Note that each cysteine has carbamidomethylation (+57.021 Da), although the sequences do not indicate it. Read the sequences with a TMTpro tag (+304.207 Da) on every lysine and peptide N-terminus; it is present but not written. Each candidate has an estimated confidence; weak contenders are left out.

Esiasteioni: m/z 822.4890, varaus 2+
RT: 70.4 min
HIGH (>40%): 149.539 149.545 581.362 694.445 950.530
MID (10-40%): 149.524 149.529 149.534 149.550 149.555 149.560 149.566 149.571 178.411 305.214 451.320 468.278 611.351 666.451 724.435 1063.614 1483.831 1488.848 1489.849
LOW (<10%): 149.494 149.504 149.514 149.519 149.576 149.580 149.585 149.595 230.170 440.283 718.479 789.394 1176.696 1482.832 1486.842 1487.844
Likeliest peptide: YLIPELCK
How sure: 0.99
Formula: C64[13C]14H128N12[15N]4O19S
Theoretical neutral mass: 1642.9613 Da
Precursor mass error: +1.3 ppm
Backbone bonds with an ion: 6 of 7
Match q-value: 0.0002
From protein: Methylthioribulose-1-phosphate dehydratase (APIP, Q96GX9)
Protein's organism: Homo sapiens
Neutral mass: 1642.963 Da
Marked peaks: {"y5": 950.530, "b2": 581.362, "b3": 694.445, "b1": 468.278, "y2": 611.351, "y1": 451.320, "y3": 724.435, "cleaved tag": 305.214, "y6": 1063.614, "a3": 666.451, "a1": 440.283, "y7": 1176.696}

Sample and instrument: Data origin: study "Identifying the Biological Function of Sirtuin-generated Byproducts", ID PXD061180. The origin of the sample is Homo sapiens. Digestion protease: trypsin. Recorded with HCD fragmentation (instrument: Orbitrap Fusion Lumos).